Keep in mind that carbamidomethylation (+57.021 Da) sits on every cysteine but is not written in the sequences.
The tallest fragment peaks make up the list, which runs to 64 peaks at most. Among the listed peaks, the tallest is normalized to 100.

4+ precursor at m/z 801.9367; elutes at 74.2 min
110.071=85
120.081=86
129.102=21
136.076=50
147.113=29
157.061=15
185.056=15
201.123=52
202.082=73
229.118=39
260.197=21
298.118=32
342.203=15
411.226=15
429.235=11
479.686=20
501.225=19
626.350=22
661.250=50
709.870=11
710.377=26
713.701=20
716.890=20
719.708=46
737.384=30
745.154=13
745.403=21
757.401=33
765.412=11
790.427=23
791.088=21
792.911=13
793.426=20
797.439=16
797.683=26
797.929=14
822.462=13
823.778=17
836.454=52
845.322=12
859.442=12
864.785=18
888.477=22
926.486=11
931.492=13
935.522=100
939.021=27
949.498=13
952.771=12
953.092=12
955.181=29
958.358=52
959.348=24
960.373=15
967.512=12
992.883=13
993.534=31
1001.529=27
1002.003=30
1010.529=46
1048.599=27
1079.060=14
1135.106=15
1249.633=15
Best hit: DLISLAHSVGFSTPHLVSASHIVVFNSELK (probable, 90%)
PTMs: none; Calculated mass: 3203.6979 Da; Share of listed intensity explained: 64%; Backbone bonds with an ion: 17 of 29; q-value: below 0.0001; Neutral mass: 3203.718 Da; Stretches of unproven order: D1-L2, H7-V9, F11-T13, P14-L16, V17-S18, A19-S20, F25-E28
Peaks accounted for: 935.522 y8; 120.081 imm. F; 110.071 imm. H; 202.082 internal-NS; 836.454 y7; 201.123 a2; 1010.529 b20++; 719.708 b21+++; 229.118 b2; 757.401 b22+++; 993.534 b10; 737.384 y6; 147.113 y1; 955.181 y27+++; 939.021 y17++; 1001.529 b20-H2O++; 1048.599 y9; 797.683 parent-NH3++++; 790.427 b23+++; 888.477 y25+++; 626.350 y17+++; 260.197 y2; 129.102 y1-H2O; 864.785 y24+++; 797.439 parent-H2O++++; 411.226 b4-H2O; 1135.106 y21++; 342.203 b3; 797.929 parent-NH3++++ iso1; 1079.060 b21++; 931.492 b18++; 992.883 y28+++; 765.412 y14++; 429.235 b4

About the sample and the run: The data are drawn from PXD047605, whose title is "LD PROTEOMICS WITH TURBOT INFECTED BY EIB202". The origin of the sample is Scophthalmus maximus. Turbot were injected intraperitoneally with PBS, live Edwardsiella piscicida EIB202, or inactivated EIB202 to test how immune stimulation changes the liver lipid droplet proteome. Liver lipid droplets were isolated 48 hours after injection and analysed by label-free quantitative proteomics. The peptides result from digestion with trypsin. Instrument and fragmentation method: Q Exactive HF, HCD.